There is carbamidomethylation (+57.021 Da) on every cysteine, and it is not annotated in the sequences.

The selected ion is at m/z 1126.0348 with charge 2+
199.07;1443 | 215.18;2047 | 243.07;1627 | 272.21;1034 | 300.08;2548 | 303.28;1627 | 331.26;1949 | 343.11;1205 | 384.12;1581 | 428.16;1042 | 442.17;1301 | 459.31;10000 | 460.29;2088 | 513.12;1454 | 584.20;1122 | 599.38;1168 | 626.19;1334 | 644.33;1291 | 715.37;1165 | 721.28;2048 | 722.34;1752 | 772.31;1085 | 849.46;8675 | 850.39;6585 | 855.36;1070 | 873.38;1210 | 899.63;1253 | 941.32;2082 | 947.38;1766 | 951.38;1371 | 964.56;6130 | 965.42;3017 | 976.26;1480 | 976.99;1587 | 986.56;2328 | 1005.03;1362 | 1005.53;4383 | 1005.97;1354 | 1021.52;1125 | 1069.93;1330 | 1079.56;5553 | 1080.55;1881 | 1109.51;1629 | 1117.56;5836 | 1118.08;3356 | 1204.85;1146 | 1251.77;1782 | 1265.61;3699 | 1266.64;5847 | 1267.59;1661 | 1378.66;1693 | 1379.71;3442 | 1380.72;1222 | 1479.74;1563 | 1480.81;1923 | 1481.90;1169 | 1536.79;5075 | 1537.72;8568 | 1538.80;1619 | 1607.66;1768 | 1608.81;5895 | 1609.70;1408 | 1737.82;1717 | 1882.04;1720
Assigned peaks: a2 215.18, b2 243.07, a3 272.21, b3 300.08, y2 303.28, b5 428.16, y4 459.31, y4 isotope 460.29, b7-H2O 626.19, b7 644.33, b8 715.37, y6 721.28, b9 772.31, y8 849.46, b10-H2O 855.36, b10 873.38, y9 964.56, y9 isotope 965.42, b11 986.56, y20^2+ 1005.03, y10 1079.56, y10 isotope 1080.55, y11 1265.61, y12 1378.66, y13 1479.74, y14 1536.79, y15 1607.66
What it could be:
- LEGAGSEAGTLWDDGAFDGVRK (prob. 99%)
Modifications: none | Precursor error: -0.1 ppm | Explained intensity: 46% | Measured neutral mass: 2250.055 Da | Order taken from the database: L1-E2, A4-G5, S6-E7, G15-A16, F17-D18, G19-V20, R21-K22

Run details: This one is from Arabidopsis thaliana. Recorded for this sample: material: seedlings (2-week-old); extract: anti-GFP immunoprecipitate. Digestion of the proteins employed trypsin. Note that the instrument was Orbitrap Fusion. Fragment m/z values are accurate only to about 0.5.